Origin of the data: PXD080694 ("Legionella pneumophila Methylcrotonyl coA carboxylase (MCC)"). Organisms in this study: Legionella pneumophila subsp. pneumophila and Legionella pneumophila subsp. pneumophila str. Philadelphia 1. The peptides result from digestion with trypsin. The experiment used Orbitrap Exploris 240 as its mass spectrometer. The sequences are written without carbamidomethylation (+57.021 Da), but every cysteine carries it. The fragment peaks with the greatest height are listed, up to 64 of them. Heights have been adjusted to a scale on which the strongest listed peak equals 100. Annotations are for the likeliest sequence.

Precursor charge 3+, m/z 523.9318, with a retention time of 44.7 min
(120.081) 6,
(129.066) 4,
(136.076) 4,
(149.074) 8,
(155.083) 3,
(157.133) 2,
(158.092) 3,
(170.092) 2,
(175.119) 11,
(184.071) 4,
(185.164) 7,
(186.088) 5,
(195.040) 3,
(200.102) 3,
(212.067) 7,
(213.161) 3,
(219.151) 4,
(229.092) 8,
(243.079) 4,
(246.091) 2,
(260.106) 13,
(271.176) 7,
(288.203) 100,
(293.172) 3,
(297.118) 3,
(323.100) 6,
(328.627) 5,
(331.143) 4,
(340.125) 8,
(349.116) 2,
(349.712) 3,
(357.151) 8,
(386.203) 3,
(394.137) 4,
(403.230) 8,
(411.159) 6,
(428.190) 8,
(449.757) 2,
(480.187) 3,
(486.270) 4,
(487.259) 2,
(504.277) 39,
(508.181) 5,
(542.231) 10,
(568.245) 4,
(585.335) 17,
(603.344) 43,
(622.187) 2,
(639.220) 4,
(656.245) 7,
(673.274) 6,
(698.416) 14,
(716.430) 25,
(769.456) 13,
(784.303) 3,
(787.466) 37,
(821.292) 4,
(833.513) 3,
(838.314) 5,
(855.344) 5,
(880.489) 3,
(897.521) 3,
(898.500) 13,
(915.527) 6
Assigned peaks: no ion series assigned
Peptide: no peptide assigned
Measured neutral mass: 1568.774 Da